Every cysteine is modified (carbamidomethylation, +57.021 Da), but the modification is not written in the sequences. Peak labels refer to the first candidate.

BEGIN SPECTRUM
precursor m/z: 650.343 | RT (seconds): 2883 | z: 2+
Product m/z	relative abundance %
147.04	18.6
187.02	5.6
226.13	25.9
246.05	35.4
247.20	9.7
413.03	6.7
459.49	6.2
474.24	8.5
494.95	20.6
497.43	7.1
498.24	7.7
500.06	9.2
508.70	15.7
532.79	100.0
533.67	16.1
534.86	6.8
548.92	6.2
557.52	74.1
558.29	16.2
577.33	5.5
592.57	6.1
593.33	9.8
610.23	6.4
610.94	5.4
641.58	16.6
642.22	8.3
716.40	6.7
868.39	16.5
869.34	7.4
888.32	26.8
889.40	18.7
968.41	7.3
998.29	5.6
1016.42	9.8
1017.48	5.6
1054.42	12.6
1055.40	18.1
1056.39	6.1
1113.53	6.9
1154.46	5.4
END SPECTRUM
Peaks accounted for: y1 147.04; y2 246.05; y4 474.24; y6 716.40; y8 888.32; y9 1016.42; y9^2 508.70; y10 1113.53; y10^2 557.52; b2 187.02; b10 1054.42; b11^2 577.33; parent-H2O^2 641.58; parent-NH3^2 642.22; y8 iso1 889.40; y9 iso1 1017.48
Sequence: DAPKGDIELDVK
Reliability: 0.99
Molecular formula: C56H94N14O21
Species: Filifactor alocis
Residues whose order the peaks leave open: D1-A2, G5-D6, I7-E8, L9-D10

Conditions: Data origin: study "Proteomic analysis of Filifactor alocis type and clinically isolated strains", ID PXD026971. The sample was sourced from Filifactor alocis. The digest was prepared with trypsin. Acquired on Orbitrap Fusion with HCD. Expect fragment mass errors of up to 0.5 m/z.